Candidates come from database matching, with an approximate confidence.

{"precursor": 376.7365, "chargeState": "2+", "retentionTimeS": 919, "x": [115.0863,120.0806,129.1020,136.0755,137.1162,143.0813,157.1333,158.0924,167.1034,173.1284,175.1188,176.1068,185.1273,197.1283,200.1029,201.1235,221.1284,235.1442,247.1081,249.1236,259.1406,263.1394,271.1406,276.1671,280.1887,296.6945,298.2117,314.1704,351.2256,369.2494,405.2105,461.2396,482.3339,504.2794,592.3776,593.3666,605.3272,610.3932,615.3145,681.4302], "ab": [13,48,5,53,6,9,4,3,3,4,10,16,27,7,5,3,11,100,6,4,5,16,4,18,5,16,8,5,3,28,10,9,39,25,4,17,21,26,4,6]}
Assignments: 185.1273 = y1 +R(+10.01), 298.2117 = y2 +I, 369.2494 = y3 +A, 482.3339 = y4 +L, 610.3932 = y5 +Q, 681.4302 = y6 +A, 143.0813 = b2 +AA, 271.1406 = b3 +Q, 593.3666 = y5-NH3, 115.0863 = a2
Best candidate: AAQLAIR(+10.01)
Confidence in the match: very high, 99%
Other candidates: -
Mods: a heavy SILAC label on R7
Monoisotopic mass: 751.4580 Da
Mass error: +0.6 ppm
Matched intensity: 29%
Cleavages seen: 6 of 6
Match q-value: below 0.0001
Source protein: Large ribosomal subunit protein eL32 (RPL32, P62910)
Species: Homo sapiens
Measured neutral mass: 751.458 Da
Residues the ladder does not order: none

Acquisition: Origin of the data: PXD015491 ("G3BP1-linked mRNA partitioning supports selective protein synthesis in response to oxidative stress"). Organism(s): Homo sapiens. Sample conditions: strain: PC-3; material: cells; extract: streptavidin pull-down of APEX-biotinylated proteins; silac mix: light empty-vector APEX control and heavy APEX-G3BP1. Cleavage enzyme: trypsin. Acquisition: HCD on Orbitrap Fusion Lumos.